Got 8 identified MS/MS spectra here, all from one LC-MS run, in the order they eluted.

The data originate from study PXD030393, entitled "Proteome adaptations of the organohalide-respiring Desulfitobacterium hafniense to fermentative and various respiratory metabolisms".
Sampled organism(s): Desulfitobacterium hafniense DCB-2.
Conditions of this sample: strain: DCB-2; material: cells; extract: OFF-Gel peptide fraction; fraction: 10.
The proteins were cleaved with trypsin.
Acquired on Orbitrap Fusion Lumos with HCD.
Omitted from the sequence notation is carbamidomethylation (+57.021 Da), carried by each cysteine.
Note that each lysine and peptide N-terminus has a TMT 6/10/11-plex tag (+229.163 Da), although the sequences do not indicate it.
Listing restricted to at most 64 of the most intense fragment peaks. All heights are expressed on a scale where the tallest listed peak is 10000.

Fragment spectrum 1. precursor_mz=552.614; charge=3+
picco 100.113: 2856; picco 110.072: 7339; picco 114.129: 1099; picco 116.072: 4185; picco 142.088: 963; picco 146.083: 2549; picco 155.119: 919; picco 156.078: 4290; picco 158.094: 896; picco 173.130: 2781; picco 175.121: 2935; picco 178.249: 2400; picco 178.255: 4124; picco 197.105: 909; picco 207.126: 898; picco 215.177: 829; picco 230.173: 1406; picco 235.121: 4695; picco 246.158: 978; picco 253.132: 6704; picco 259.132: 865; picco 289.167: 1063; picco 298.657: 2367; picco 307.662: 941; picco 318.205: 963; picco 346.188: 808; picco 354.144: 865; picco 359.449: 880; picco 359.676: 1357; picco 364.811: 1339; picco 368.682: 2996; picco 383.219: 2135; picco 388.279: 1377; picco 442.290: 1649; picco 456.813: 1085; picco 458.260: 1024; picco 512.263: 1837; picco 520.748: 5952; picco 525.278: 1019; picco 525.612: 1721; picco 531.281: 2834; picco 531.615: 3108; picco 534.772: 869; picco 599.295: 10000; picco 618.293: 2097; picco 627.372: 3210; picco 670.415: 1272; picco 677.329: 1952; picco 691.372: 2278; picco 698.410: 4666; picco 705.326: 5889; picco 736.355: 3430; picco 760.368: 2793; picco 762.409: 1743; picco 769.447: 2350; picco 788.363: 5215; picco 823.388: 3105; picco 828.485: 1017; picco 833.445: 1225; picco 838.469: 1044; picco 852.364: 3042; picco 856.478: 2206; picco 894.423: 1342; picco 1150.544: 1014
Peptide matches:
* M[+31.9898]IAGGAASHSEHAR | 90%
Modified residues: dioxidation on M1; Explained intensity: 31%; Backbone bonds with an ion: 10 of 13; Order not fixed by the main ion series: M1-I2, A3-G5
Ion assignments:
110.072 → imm. H
158.094 → y1-NH3
175.121 → y1
230.173 → cleaved tag
246.158 → y2
354.144 → internal HSE
359.676 → y6-H2O^2
368.682 → y6^2
383.219 → y3
512.263 → y4
599.295 → y5
691.372 → b5
736.355 → y6
762.409 → b6
823.388 → y7
833.445 → b7
894.423 → y8
1150.544 → y12

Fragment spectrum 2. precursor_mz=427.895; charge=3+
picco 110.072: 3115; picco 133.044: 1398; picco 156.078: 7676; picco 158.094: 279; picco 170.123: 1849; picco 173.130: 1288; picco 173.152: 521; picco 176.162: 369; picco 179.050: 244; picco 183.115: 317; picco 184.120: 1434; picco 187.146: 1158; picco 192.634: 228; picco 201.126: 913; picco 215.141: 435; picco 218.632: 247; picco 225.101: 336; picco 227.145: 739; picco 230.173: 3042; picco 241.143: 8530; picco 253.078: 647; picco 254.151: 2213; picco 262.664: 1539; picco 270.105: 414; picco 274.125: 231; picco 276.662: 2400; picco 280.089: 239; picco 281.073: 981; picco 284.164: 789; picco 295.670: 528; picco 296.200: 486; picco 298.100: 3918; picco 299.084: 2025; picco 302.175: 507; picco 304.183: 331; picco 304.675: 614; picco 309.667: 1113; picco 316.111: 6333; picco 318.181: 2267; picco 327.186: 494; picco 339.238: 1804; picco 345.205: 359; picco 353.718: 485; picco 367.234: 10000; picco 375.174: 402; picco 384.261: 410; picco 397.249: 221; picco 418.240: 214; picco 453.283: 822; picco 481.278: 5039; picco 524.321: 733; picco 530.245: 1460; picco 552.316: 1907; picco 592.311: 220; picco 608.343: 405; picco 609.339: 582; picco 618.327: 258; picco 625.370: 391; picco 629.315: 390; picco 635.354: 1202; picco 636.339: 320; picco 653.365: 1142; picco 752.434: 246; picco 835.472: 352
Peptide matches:
* HNATVTICH | 99%
Modified residues: only the fixed ones; Explained intensity: 79%; Backbone bonds with an ion: 7 of 8; Order not fixed by the main ion series: T6-I7
Ion assignments:
110.072 → imm. H
133.044 → imm. C(cam)
156.078 → y1
173.130 → internal TV-CO
183.115 → internal TV-H2O
184.120 → b1^2
187.146 → internal TI-CO
201.126 → internal TV
215.141 → internal TI
230.173 → cleaved tag
241.143 → b2^2
274.125 → internal IC
276.662 → b3^2
284.164 → internal TVT-H2O
298.100 → y2-H2O
302.175 → internal TVT
316.111 → y2
318.181 → b4-H2O^2
327.186 → b4^2
339.238 → a1
367.234 → b1
375.174 → internal TIC
418.240 → b6-H2O^2
453.283 → a2
481.278 → b2
524.321 → a3
530.245 → y4
552.316 → b3
625.370 → a4
629.315 → y5
635.354 → b4-H2O
636.339 → b4-NH3
653.365 → b4
752.434 → b5
835.472 → b6-H2O

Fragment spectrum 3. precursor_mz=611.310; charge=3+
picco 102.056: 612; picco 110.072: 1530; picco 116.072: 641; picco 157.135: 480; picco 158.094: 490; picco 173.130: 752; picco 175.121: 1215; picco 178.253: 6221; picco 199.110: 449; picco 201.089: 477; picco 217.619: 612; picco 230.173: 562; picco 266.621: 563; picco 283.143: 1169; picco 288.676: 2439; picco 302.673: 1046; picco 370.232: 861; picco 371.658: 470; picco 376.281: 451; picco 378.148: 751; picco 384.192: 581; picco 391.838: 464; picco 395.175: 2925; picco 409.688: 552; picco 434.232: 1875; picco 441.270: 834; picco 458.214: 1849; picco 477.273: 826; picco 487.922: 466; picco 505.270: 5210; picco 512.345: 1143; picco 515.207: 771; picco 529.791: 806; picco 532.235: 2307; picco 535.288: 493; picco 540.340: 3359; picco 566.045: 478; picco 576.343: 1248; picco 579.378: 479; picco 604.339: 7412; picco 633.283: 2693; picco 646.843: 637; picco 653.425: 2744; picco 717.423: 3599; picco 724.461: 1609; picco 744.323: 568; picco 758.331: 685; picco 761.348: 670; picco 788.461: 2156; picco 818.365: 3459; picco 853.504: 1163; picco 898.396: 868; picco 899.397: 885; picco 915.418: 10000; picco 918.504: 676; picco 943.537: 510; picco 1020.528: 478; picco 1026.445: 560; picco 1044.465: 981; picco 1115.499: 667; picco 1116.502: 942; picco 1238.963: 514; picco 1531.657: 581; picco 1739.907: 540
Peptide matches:
* GM[+15.9949]AVLAEPGQTHGM[+31.9898]R | 85%
* other | 15%
Modified residues: oxidation on M2 and dioxidation on M14; Explained intensity: 75%; Backbone bonds with an ion: 12 of 14; Order not fixed by the main ion series: G1-M2, G13-M14
Ion assignments:
102.056 → imm. E
110.072 → imm. H
158.094 → y1-NH3
175.121 → y1
201.089 → internal AE
230.173 → cleaved tag
266.621 → y4^2
283.143 → internal PGQ
370.232 → b2-CH4SO
378.148 → y3-NH3
384.192 → internal PGQT
395.175 → y3
409.688 → y7^2
434.232 → b2
441.270 → b3-CH4SO
458.214 → y8^2
477.273 → a3
505.270 → b3
515.207 → y4-NH3
532.235 → y4
540.340 → b4-CH4SO
576.343 → a4
604.339 → b4
633.283 → y5
653.425 → b5-CH4SO
717.423 → b5
724.461 → b6-CH4SO
744.323 → y6-NH3
761.348 → y6
788.461 → b6
818.365 → y7
853.504 → b7-CH4SO
898.396 → y8-NH3
899.397 → y8-NH3+i
915.418 → y8
1026.445 → y9-H2O
1044.465 → y9
1115.499 → y10

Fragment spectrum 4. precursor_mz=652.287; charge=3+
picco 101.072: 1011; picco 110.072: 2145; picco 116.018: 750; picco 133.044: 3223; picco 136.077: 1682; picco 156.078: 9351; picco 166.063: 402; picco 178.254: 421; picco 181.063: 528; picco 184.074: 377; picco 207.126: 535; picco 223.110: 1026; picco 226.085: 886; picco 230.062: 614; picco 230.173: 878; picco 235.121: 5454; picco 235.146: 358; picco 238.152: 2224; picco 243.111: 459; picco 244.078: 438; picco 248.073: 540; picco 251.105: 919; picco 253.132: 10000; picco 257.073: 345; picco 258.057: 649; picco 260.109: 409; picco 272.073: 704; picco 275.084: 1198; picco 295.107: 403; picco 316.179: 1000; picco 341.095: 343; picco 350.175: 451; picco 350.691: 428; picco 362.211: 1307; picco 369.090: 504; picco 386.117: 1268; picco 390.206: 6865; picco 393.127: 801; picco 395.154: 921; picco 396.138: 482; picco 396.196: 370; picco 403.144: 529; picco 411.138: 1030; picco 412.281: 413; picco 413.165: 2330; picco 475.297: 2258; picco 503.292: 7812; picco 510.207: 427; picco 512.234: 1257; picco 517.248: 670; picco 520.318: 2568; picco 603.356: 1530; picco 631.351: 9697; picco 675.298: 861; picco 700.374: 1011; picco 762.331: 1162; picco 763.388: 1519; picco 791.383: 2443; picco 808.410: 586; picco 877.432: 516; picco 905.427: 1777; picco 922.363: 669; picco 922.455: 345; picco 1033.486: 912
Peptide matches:
* CIQCNQCSYVCPH | 99%
Modified residues: only the fixed ones; Explained intensity: 82%; Backbone bonds with an ion: 12 of 12; Order not fixed by the main ion series: none
Ion assignments:
101.072 → imm. Q
110.072 → imm. H
133.044 → imm. C(cam)
136.077 → imm. Y
156.078 → y1
223.110 → internal SY-CO
230.062 → internal CS-H2O
230.173 → cleaved tag
235.121 → y2-H2O
243.111 → internal NQ
248.073 → internal CS
251.105 → internal SY
253.132 → y2
260.109 → internal VC
275.084 → internal CN
350.175 → internal SYV
362.211 → a1
390.206 → b1
393.127 → internal CSY-H2O
395.154 → y3-H2O
403.144 → internal QCN
411.138 → internal CSY
413.165 → y3
475.297 → a2
503.292 → b2
510.207 → internal CSYV
512.234 → y4
603.356 → a3
631.351 → b3
675.298 → y5
762.331 → y6
763.388 → a4
791.383 → b4
877.432 → a5
905.427 → b5
922.363 → y7
1033.486 → b6

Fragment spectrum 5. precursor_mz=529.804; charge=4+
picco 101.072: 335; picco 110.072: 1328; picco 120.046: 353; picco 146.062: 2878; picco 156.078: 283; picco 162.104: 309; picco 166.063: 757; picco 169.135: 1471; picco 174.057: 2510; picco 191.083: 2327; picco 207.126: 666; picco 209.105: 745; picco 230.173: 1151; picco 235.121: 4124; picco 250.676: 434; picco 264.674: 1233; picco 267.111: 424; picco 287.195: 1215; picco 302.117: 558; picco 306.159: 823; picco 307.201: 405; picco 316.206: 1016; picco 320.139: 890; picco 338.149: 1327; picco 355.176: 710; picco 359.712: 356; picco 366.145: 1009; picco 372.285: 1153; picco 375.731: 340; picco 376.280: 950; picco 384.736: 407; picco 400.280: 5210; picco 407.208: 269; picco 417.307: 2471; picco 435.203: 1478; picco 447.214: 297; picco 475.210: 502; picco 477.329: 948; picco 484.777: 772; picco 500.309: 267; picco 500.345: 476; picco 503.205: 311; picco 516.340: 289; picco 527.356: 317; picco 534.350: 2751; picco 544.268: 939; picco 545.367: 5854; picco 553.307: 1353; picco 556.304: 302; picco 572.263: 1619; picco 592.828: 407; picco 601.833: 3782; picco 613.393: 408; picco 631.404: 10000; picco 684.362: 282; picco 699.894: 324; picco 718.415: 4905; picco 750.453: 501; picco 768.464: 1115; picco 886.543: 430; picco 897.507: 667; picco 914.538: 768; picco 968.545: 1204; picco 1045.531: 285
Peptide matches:
* GLQW[+3.9949]PVPHAEHPGTK | 90%
Modified residues: oxidation to kynurenine on W4; Explained intensity: 68%; Backbone bonds with an ion: 12 of 14; Order not fixed by the main ion series: Q3-W4, P5-V6
Ion assignments:
101.072 → imm. Q
110.072 → imm. H
207.126 → internal PH-CO
209.105 → internal HA
230.173 → cleaved tag
235.121 → internal PH
267.111 → internal EH
287.195 → b1
306.159 → internal PHA
307.201 → y4-H2O^2
316.206 → y4^2
320.139 → internal HAE-H2O
338.149 → internal HAE
372.285 → a2
375.731 → y5-H2O^2
376.280 → y1
384.736 → y5^2
400.280 → b2
435.203 → internal PHAE
475.210 → internal HAEH
477.329 → y2
484.777 → y7^2
500.345 → a3
516.340 → y3-H2O
534.350 → y3
553.307 → y8^2
572.263 → internal PHAEH
592.828 → y9-H2O^2
601.833 → y9^2
613.393 → y4-H2O
631.404 → y4
699.894 → y11^2
718.415 → b4
750.453 → y5-H2O
768.464 → y5
886.543 → a6
897.507 → y6
914.538 → b6
968.545 → y7

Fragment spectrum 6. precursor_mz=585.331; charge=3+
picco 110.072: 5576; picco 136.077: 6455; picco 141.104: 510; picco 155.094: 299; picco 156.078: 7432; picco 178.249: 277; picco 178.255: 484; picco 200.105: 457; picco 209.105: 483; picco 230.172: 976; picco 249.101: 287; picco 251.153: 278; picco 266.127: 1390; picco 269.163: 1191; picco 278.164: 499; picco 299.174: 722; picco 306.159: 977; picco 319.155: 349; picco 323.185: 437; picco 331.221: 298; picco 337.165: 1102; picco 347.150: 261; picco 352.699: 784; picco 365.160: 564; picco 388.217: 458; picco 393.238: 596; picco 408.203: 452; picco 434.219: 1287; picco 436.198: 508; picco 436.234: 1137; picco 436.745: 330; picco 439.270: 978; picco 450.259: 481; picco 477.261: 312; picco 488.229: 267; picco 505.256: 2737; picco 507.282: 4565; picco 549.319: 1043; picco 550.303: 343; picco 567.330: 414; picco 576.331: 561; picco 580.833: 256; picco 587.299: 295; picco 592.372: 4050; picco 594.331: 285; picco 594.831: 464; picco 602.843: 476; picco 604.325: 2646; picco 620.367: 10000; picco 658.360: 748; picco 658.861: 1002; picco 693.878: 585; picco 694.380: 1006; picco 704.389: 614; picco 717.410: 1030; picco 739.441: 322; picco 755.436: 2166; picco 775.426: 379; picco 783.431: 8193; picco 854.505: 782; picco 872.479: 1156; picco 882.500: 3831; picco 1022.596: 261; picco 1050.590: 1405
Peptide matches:
* YGGIYVPAHQAVIH | 99%
Modified residues: only the fixed ones; Explained intensity: 88%; Backbone bonds with an ion: 13 of 13; Order not fixed by the main ion series: none
Ion assignments:
110.072 → imm. H
136.077 → imm. Y
156.078 → y1
200.105 → internal QA
209.105 → internal AH
230.172 → cleaved tag
251.153 → y2-H2O
266.127 → internal HQ
269.163 → y2
299.174 → internal QAV
306.159 → internal PAH
337.165 → internal AHQ
352.699 → y6^2
388.217 → y7^2
393.238 → b1
408.203 → internal AHQA
434.219 → internal PAHQ
436.234 → internal HQAV
436.745 → y8^2
439.270 → y4
450.259 → b2
505.256 → internal PAHQA
507.282 → b3
550.303 → y5-NH3
567.330 → y5
592.372 → a4
594.331 → b9^2
604.325 → internal PAHQAV
620.367 → b4
658.360 → b10^2
658.861 → b10^2+i
693.878 → b11^2
704.389 → y6
755.436 → a5
775.426 → y7
783.431 → b5
854.505 → a6
872.479 → y8
882.500 → b6
1022.596 → a8
1050.590 → b8

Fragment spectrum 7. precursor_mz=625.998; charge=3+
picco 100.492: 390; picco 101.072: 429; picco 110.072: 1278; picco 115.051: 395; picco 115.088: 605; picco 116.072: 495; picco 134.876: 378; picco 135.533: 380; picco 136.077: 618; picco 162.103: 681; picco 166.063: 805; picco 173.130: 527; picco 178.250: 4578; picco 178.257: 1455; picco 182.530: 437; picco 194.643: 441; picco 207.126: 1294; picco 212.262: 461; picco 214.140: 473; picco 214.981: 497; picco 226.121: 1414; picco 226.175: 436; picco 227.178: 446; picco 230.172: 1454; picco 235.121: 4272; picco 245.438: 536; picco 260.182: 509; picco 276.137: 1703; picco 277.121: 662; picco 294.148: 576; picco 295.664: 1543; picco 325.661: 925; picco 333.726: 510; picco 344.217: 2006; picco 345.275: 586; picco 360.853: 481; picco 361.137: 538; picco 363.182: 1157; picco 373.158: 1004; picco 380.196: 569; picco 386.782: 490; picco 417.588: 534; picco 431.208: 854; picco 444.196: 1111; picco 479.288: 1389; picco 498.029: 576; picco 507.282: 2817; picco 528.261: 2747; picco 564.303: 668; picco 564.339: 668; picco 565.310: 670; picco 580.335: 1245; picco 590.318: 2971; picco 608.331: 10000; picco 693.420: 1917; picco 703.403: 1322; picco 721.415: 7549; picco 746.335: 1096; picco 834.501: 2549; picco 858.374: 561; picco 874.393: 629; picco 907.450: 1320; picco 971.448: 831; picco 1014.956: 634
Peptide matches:
* NYTIIAPQM[+15.9949]APHQF | 99%
Modified residues: oxidation on M9; Explained intensity: 71%; Backbone bonds with an ion: 11 of 13; Order not fixed by the main ion series: M9-A10, Q13-F14
Ion assignments:
101.072 → imm. Q
110.072 → imm. H
136.077 → imm. Y
207.126 → internal PH-CO
226.121 → internal PQ
227.178 → internal II
230.172 → cleaved tag
235.121 → internal PH
276.137 → y2-H2O
277.121 → y2-NH3
294.148 → y2
344.217 → b1
363.182 → internal PHQ
373.158 → internal PQM[+15.9949]
431.208 → y3
444.196 → internal APQM[+15.9949]
479.288 → a2
507.282 → b2
528.261 → y4
580.335 → a3
590.318 → b3-H2O
608.331 → b3
693.420 → a4
703.403 → b4-H2O
721.415 → b4
746.335 → y6
834.501 → b5
874.393 → y7
907.450 → y8-CH4SO
971.448 → y8

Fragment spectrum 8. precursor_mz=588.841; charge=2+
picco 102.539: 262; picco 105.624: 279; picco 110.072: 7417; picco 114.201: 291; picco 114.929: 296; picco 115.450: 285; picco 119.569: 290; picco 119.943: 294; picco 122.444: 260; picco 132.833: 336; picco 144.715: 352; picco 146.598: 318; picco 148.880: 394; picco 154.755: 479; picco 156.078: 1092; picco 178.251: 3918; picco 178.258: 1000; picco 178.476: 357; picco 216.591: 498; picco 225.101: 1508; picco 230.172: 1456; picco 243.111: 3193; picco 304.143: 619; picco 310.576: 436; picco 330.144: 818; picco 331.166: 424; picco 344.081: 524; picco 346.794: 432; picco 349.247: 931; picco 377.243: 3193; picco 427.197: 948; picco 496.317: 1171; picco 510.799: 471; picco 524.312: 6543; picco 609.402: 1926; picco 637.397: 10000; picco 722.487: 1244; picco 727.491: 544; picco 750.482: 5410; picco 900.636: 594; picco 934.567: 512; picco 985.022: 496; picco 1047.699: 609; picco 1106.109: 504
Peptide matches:
* FFLIPSHS | 99%
Modified residues: only the fixed ones; Explained intensity: 74%; Backbone bonds with an ion: 6 of 7; Order not fixed by the main ion series: H7-S8
Ion assignments:
110.072 → imm. H
225.101 → y2-H2O
230.172 → cleaved tag
243.111 → y2
330.144 → y3
349.247 → a1
377.243 → b1
427.197 → y4
496.317 → a2
524.312 → b2
609.402 → a3
637.397 → b3
722.487 → a4
750.482 → b4
934.567 → b6